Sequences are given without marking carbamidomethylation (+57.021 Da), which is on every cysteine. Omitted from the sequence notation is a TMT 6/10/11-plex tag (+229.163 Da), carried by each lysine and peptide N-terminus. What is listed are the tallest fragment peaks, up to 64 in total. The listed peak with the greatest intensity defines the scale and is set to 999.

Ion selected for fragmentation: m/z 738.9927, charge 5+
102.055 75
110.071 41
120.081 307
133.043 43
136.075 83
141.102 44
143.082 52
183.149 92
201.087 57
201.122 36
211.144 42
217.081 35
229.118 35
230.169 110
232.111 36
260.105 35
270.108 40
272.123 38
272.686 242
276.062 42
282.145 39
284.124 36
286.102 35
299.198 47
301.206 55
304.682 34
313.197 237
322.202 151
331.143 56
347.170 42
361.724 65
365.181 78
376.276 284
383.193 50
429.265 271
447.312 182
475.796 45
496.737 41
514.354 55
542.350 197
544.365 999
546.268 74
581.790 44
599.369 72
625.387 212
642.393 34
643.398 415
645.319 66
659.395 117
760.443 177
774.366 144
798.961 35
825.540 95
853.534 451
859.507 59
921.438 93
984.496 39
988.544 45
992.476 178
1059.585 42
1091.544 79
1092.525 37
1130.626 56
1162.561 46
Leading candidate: AQLTPLPPSTYVEFAVAATDCVAAEVTDPAK
P(correct): 90%
Modified residues: only the fixed ones
Elemental formula: C160[13C]8H266N36[15N]2O52S
Calculated monoisotopic mass: 3689.9268 Da
Matched intensity: 75%
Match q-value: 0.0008
Species: Canis lupus
Observed mass: 3689.927 Da
Order not fixed by the main ion series: P5-L6, P7-V22
Peak labels:
102.055 75 imm E
110.071 41 n/a
120.081 307 imm F
133.043 43 imm C(cam)
136.075 83 imm Y
141.102 44 n/a
143.082 52 int AA
183.149 92 int PL-CO
201.087 57 int AE
201.122 36 int VT
211.144 42 int PL
217.081 35 int TD
229.118 35 int VE
230.169 110 intact tag
232.111 36 int CV-CO
260.105 35 int CV
270.108 40 n/a
272.123 38 int AAE
272.686 242 y3++
276.062 42 int DC
282.145 39 int PPS
284.124 36 int DPA
286.102 35 n/a
299.198 47 n/a
301.206 55 b1
304.682 34 n/a
313.197 237 n/a
322.202 151 n/a
331.143 56 int CVA
347.170 42 n/a
361.724 65 n/a
365.181 78 n/a
376.276 284 y1
383.193 50 int PPST
429.265 271 b2
447.312 182 y2
475.796 45 n/a
496.737 41 n/a
514.354 55 a3
542.350 197 b3
544.365 999 y3
546.268 74 n/a
581.790 44 n/a
599.369 72 n/a
625.387 212 b4-H2O
642.393 34 n/a
643.398 415 b4
645.319 66 int PPSTYV
659.395 117 y4
760.443 177 y5
774.366 144 n/a
798.961 35 n/a
825.540 95 a6
853.534 451 b6
859.507 59 y6
921.438 93 n/a
984.496 39 n/a
988.544 45 y7
992.476 178 n/a
1059.585 42 y8
1091.544 79 n/a
1092.525 37 n/a
1130.626 56 y9
1162.561 46 n/a

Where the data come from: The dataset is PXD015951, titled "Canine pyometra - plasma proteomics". Derived from Canis lupus familiaris. Recorded for this sample: material: blood plasma. Digestion: trypsin. Mass spectrometer used: Q Exactive Plus.